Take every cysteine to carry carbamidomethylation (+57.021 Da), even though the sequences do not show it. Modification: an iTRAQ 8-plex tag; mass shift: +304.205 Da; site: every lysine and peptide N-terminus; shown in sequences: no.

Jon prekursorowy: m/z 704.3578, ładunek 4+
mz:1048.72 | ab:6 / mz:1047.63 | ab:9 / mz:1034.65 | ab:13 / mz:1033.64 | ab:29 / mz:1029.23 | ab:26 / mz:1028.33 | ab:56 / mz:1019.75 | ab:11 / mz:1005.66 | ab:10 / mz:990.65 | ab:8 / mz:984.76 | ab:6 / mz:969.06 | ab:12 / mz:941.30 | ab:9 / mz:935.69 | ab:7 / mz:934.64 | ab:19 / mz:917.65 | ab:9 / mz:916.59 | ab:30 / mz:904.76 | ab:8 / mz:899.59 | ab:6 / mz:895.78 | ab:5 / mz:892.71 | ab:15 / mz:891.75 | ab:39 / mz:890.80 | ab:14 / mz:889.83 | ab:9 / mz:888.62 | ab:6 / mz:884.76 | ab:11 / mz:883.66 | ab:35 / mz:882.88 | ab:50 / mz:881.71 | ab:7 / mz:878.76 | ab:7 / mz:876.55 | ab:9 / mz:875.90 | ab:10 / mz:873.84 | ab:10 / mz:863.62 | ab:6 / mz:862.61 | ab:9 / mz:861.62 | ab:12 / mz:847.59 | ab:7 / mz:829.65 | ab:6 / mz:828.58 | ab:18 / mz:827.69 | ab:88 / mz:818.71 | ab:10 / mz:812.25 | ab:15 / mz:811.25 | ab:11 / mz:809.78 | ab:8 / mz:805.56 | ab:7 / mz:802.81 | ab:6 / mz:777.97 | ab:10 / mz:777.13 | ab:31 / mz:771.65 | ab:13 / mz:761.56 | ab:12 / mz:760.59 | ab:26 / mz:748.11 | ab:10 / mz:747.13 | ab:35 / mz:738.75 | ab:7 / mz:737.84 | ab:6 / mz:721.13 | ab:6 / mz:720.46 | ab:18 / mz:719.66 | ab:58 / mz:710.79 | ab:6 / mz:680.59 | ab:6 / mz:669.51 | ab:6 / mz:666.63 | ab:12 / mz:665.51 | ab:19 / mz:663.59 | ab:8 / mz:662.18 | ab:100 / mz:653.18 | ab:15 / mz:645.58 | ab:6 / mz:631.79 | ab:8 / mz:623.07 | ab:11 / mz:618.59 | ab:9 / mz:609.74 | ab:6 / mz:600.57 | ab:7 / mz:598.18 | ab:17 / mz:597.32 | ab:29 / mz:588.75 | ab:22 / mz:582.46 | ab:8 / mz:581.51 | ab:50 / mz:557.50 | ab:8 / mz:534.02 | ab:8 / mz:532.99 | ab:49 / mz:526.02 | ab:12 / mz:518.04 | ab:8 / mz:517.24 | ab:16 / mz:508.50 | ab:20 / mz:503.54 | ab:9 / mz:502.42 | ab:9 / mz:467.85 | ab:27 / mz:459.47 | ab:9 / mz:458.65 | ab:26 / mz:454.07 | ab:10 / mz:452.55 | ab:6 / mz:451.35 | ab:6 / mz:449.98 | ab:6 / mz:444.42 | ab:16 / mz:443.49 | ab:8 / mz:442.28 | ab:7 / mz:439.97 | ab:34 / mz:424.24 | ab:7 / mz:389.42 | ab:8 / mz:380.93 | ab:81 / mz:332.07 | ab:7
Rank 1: RIADSSVQTDDEEGEGRYLLTR
P(correct): 0.99
Next best: none close
Theoretical neutral mass: 2813.4098 Da
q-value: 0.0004
Residues whose order the peaks leave open: R1-A3, G16-R17, L20-R22
Labelled peaks:
b4^2+ 380.93
y3 389.42
y7^2+ 439.97
b6^2+ 467.85
y4 502.42
y9^2+ 532.99
b2-NH3 557.50
b8^2+ 581.51
b3 645.58
y11^2+ 662.18
y5 665.51
y12^2+ 719.66
b11^2+ 747.13
b4 760.59
b4 M+1 761.56
y13^2+ 777.13
y14^2+ 827.69
b5 847.59
y7-NH3 861.62
y7 878.76
y15^2+ 891.75
b14^2+ 904.76
b6-H2O 916.59
b6-H2O M+1 917.65
b6 934.64
b6 M+1 935.69
y16^2+ 941.30
b15^2+ 969.06
y17^2+ 984.76
y8-NH3 990.65
y18^2+ 1028.33
b7 1033.64
b7 M+1 1034.65
y9-NH3 1047.63
y9-NH3 M+1 1048.72

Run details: Sample organism: Rattus rattus. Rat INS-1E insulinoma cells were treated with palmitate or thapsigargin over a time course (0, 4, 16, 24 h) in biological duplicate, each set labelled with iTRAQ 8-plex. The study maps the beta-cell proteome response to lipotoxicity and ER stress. Digestion enzyme: trypsin. Mass spectrometer LTQ Orbitrap Velos, fragmentation CID. MS2 resolution: low (0.5 m/z tolerance).